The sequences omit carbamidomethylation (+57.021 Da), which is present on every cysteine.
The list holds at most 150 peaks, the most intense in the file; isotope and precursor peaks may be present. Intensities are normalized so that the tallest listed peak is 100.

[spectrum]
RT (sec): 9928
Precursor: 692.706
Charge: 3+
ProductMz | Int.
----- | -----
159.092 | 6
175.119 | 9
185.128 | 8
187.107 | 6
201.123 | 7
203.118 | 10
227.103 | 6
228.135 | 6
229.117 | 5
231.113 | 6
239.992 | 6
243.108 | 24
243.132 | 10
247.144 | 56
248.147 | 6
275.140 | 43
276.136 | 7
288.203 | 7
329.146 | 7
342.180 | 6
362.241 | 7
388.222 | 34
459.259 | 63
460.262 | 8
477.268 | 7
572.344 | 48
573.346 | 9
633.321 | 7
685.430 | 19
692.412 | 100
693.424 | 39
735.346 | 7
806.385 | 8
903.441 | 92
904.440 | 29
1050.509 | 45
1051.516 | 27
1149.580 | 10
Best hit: [+26.0157]-TFLALINQVFPAEEDSKK
Certainty: 90%
Other possibilities: none
PTMs: an acetaldehyde adduct on the N-terminus
Explained intensity: 69%
Bond coverage: 12 of 17
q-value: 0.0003
From protein: Unconventional myosin-VI (Myo6, Q64331)
Position in protein: 40-57
Precursor neutral mass: 2075.096 Da
Order taken from the database: T1-F2, N7-Q8, S16-K18
Marked peaks:
- y_3, 362.241
- y_4, 477.268
- y_6, 735.346
- y_7, 806.385
- y_8, 903.441
- y_9, 1050.509
- y_10, 1149.580
- b_2, 275.140
- b_3, 388.222
- b_4, 459.259
- b_5, 572.344
- b_6, 685.430
- a_2, 247.144
- int. LA, 185.128
- int. IN, 228.135
- int. NQ, 243.108
- a_2 13C, 248.147
- b_4 13C, 460.262
- b_5 13C, 573.346
- y_8 13C, 904.440
- y_9 13C, 1051.516

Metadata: Sample organism: Mus musculus. The sample: material: whole brain lysate immunoprecipitate; treatment: control IgG IP; extract: gel plug in-gel tryptic digest. Digestion was done with trypsin. MS instrument: Q Exactive Plus.